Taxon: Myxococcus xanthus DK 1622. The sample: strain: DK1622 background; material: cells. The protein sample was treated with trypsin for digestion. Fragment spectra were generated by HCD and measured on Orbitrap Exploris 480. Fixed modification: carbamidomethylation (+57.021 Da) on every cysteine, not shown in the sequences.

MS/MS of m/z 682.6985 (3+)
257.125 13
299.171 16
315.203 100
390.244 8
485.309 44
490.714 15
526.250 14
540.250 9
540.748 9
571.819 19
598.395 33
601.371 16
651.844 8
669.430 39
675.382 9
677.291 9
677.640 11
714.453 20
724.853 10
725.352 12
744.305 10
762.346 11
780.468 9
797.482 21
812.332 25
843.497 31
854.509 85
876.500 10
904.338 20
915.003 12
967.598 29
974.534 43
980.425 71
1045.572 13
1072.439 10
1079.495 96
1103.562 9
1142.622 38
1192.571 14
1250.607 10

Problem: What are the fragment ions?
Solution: y3 315.203, y5 485.309, y6 598.395, y7 669.430, y8 797.482, y9 854.509, y10 967.598, y14²⁺ 675.382, b8 812.332, b10 980.425, b10²⁺ 490.714, b11 1079.495, b11²⁺ 540.250, b12 1192.571, b15²⁺ 724.853, y8-NH3 780.468, internal GQA 257.125, internal IGQ 299.171, b11²⁺ M+1 540.748, b15²⁺ M+1 725.352

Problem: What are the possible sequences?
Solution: SMVNGAHDPAVIGQALGLPAK
Estimated confidence: very high